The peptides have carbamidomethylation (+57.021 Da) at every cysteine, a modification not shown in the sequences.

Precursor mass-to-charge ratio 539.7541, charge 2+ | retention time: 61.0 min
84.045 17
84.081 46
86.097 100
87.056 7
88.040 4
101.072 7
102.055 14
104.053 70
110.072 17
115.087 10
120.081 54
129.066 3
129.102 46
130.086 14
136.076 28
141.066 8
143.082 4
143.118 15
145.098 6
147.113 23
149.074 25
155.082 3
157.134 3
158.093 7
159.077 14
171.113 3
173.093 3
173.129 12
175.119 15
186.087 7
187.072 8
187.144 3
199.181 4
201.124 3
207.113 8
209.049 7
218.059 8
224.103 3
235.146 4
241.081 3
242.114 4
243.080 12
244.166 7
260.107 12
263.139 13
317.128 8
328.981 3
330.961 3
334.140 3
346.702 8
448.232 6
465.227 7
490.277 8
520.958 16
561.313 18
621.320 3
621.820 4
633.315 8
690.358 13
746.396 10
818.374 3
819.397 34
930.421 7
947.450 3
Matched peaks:
* 84.045 = immonium E-H2O
* 101.072 = immonium Q
* 102.055 = immonium E
* 104.053 = immonium M
* 120.081 = immonium F
* 243.080 = b2-NH3
* 260.107 = b2
* 263.139 = y2
* 465.227 = y8-H2O^2
* 490.277 = y4
* 561.313 = y5
* 690.358 = y6
* 819.397 = y7
* 930.421 = y8-NH3
* 947.450 = y8
Candidate: MQEEAARPF
How sure: 0.99
Mods: none
Calculated mass: 1077.4913 Da
Mass error: +2.1 ppm
Intensity explained: 34%
Bonds covered: 6 of 8
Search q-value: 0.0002
Source protein: Inactive shikimate kinase like 1, chloroplastic (LOC100526928, I1JD64)
Residues: 272-280
Species: Glycine max
Observed mass: 1077.494 Da
Residues the ladder does not order: A6-R7, P8-F9

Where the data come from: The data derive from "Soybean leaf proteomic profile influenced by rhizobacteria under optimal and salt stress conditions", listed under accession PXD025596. Derived from Glycine max. Conditions of this sample: material: leaf; setting: growth chamber, vermiculite; time: 28 days after planting. Protein cleavage by trypsin. The mass spectrometer was Q Exactive HF.